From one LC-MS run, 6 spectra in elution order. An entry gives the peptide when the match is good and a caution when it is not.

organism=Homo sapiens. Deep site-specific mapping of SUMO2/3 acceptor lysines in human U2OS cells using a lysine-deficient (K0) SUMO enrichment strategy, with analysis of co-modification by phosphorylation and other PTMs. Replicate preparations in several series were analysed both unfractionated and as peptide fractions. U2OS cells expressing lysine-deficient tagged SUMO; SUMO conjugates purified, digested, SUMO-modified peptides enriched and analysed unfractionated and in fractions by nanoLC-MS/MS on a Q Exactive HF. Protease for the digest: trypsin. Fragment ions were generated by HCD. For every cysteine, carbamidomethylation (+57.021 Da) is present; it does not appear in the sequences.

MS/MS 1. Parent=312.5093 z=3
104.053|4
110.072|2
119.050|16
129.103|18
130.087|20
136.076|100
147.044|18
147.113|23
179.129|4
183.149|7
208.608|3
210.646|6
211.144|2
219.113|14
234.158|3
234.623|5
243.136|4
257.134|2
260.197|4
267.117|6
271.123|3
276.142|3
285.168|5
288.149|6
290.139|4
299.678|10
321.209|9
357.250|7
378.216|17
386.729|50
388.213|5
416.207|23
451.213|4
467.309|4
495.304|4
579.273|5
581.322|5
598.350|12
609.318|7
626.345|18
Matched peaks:
147.113	y1 +K
260.197	y2 +I
357.250	y3 +P
179.129	y3²⁺
321.209	y5²⁺ +RQ
386.729	y6²⁺ +M
451.213	b3 +YMR
579.273	b4 +Q
290.139	b4²⁺
129.103	y1-H2O
130.087	y1-NH3
378.216	y6-NH3²⁺
267.117	a2
183.149	int. PI-CO
211.144	int. PI
285.168	int. RQ
288.149	int. MR
416.207	int. MRQ
495.304	int. RQPI
104.053	imm M
136.076	imm Y
Potential peptides:
#1 YMRQPIK, 99%
Modifications: none
Calculated mass: 934.5059 Da

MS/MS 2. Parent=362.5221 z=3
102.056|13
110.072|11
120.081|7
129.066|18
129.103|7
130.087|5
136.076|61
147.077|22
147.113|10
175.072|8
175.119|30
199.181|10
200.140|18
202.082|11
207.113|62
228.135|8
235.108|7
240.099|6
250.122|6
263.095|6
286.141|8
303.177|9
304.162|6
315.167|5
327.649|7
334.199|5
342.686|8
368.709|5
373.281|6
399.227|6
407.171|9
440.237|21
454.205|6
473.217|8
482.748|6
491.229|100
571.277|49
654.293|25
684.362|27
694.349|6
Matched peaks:
175.119	y1 +R
303.177	y2 +Q
440.237	y3 +H
571.277	y4 +M
286.141	y4²⁺
684.362	y5 +I
342.686	y5²⁺
399.227	y6²⁺ +L
175.072	b2 +SS
147.077	a2
315.167	int. SNL
110.072	imm H
Potential peptides:
#1 SSNLIMHQR, 99%
Modifications: none
Calculated mass: 1084.5448 Da

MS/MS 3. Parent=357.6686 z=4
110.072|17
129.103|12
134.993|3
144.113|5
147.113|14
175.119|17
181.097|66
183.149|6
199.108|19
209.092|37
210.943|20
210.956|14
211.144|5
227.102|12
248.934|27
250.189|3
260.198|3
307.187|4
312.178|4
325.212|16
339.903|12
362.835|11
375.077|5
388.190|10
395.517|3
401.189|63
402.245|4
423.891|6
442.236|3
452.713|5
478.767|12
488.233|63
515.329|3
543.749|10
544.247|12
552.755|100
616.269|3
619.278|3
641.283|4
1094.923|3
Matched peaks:
175.119	y1 +R
312.178	y2 +H
619.278	y4 +FC
388.190	y5²⁺ +R
452.713	y6²⁺ +E
488.233	y7²⁺ +A
552.755	y8²⁺ +E
401.189	y9³⁺ +P
227.102	b2 +EP
543.749	y8-H2O²⁺
544.247	y8-NH3²⁺
209.092	b2-H2O
199.108	a2
110.072	imm H
Potential peptides:
#1 EPPEAERFCHR, 99%
Modifications: only the fixed ones
Calculated mass: 1426.6412 Da

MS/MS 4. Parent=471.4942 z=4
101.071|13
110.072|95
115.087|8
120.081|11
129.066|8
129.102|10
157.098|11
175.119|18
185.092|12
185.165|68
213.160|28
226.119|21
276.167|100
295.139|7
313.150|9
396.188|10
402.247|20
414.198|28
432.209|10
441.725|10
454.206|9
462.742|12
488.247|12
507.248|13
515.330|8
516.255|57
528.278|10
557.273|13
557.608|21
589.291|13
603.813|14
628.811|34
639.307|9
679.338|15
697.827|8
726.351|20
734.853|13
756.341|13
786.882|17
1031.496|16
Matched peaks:
175.119	y1 +R
276.167	y2 +T
488.247	y4 +PD
589.291	y5 +T
726.351	y6 +H
432.209	y7²⁺ +H
1031.496	y9 +PA
516.255	y9²⁺
628.811	y11²⁺ +PQ
679.338	y12²⁺ +T
786.882	y14²⁺ +SQ
557.273	y15³⁺ +P
213.160	b2 +VL
507.248	y9-H2O²⁺
734.853	y13-NH3²⁺
185.165	a2
157.098	int. PS-CO
185.092	int. PS
226.119	int. PQ
295.139	int. PSQ-H2O
313.150	int. PSQ
414.198	int. PSQT
639.307	int. PSQTPQ
101.071	imm Q
110.072	imm H
557.608	y15³⁺+i
Potential peptides:
#1 VLPSQTPQPAHHTPDTR at M+1, 90%
Modifications: none
Calculated mass: 1880.9493 Da

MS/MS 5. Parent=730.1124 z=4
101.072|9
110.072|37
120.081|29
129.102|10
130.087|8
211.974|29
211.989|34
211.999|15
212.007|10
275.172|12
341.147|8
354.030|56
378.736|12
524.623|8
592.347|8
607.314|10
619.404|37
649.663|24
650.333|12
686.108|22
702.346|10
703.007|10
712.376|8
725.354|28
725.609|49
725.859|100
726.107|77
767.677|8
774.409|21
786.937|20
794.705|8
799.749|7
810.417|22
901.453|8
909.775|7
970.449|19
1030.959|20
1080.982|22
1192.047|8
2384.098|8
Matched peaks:
275.172	y2 +QK
592.347	y5 +GFI
810.417	y7 +SM
970.449	y8 +C
1080.982	y18²⁺
619.404	b5
378.736	b6²⁺ +H
524.623	b13³⁺
649.663	b16³⁺ +CSQ
703.007	b17³⁺ +C
794.705	b20³⁺ +SMG
129.102	y1-H2O
130.087	y1-NH3
901.453	b15-NH3²⁺
725.354	parent-H2O⁴⁺
725.609	parent-NH3⁴⁺
101.072	imm Q
110.072	imm H
120.081	imm F
725.859	parent-NH3⁴⁺+i
726.107	parent-NH3⁴⁺+2i
Potential peptides:
#1 RHVLIHTGERPFQCSQCSMGFIQK at M+1, 70%
#2 RHVLIHTGERPFQ[+0.9840]CSQCSMGFIQK, 15%

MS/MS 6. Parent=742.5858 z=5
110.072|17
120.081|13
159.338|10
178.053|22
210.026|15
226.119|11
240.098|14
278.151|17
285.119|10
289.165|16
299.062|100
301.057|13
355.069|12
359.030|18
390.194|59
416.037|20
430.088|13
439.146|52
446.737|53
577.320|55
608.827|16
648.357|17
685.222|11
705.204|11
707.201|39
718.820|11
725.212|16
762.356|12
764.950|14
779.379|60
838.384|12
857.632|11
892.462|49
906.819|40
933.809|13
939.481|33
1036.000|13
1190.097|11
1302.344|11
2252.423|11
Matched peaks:
779.379	y7
390.194	y7²⁺
892.462	y8 +L
446.737	y8²⁺
762.356	y7-NH3
608.827	b11-NH3²⁺
120.081	imm F
Potential peptides:
#1 SGTLYRLTVQNNWKAFTFVLSRAYLMAFQ[+0.9840]PGK, 45%